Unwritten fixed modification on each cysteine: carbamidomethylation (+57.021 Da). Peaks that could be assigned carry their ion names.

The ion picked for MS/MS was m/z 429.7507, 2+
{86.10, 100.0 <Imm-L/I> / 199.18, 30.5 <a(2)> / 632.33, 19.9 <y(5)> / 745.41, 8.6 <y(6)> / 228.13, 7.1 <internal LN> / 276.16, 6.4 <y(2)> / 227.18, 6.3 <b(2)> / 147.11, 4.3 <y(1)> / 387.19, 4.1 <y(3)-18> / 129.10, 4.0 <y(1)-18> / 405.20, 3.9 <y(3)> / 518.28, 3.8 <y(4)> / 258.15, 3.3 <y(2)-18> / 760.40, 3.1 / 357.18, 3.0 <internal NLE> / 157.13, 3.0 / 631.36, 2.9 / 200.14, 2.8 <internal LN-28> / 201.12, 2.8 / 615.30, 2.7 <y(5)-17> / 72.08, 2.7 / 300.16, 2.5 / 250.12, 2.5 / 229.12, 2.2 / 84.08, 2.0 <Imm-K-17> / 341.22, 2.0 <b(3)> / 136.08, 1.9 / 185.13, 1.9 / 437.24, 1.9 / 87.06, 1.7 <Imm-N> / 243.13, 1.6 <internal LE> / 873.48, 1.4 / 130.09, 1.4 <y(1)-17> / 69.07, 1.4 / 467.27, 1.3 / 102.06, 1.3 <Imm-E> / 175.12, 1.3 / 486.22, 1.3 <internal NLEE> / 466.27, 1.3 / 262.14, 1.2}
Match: LLNLEEK
Posterior probability: 0.65
Not ruled out: ILNLEEK (prob. 0.35)
Mass alone cannot separate the I and L versions.

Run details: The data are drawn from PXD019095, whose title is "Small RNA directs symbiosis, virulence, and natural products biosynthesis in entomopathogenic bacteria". The sample comes from Photorhabdus laumondii. Proteolysis was carried out with trypsin. Spectrometer: Q Exactive.